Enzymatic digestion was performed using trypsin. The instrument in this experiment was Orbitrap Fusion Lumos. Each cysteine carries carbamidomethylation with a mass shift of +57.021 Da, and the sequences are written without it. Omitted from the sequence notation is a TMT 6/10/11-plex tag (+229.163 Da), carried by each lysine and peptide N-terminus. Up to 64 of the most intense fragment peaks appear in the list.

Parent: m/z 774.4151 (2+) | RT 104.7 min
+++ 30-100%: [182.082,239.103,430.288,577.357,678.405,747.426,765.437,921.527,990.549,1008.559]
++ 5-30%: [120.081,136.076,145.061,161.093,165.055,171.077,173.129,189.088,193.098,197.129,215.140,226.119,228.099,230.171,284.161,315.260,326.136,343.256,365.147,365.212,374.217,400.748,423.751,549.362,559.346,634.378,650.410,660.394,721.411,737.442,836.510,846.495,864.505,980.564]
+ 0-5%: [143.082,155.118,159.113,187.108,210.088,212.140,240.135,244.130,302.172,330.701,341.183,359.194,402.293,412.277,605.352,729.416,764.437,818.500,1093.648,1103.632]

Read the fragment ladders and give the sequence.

The uncharged mass of the precursor at m/z 774.4151 (2+) is 1546.816 Da.

Start at 19.018 (water plus a proton) and follow the y series from the C-terminus:
y1 182.082: +163.064 = Y
y2 239.103: +57.021 = G
y3 326.136: +87.033 = S
Subtracting the last y ion from MH+: 1221.69 = a gap, left open

Beginning at a proton (1.007), read the b ions from the N-terminus:
b1 343.256: +342.249 = L/I with the terminal +229.16
b2 430.288: +87.032 = S
b3 577.357: +147.069 = F
b4 678.405: +101.048 = T
b5 765.437: +87.032 = S
b6 864.505: +99.068 = V
b7 921.527: +57.022 = G
b8 1008.559: +87.032 = S

Across the two ladders, b 1008.559 to the complement of y 326.136: 214.14 = a gap that could be L/I + T

So far the sequence reads LSFTSVGS(214.14 Da)SGY, with masses in place of the unread parts. Leu and Ile weigh the same, so both are written L.

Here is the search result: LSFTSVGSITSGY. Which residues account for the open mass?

IT weighs 214.132, for the gap of 214.14.
Calculated mass 1546.808 Da; observed 1546.816 Da.

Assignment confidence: 0.99
Assigned peaks: b5 765.437, b5-H2O 747.426, b7 921.527, b8-H2O 990.549, b4 678.405, y1 182.082, b8 1008.559, b3 577.357, y2 239.103, b2 430.288, b6 864.505, intact tag 230.171, b1 343.256, imm(Y) 136.076, a8 980.564, internal TS-H2O 171.077, a6 836.510, a5 737.442, b4-H2O 660.394, b6-H2O 846.495, a1 315.260, internal TS-CO 161.093, internal GS 145.061, a3 549.362, internal TS 189.088, a4 650.410, internal IT 215.140, internal SIT-H2O 284.161, y3 326.136, internal IT-H2O 197.129, b3-H2O 559.346, internal SVG-H2O 226.119, imm(F) 120.081, internal SIT 302.172, internal SV-CO 159.113, internal GSIT 359.194, internal SV 187.108, b2-H2O 412.277, internal SVG 244.130, a2 402.293, b9-H2O 1103.632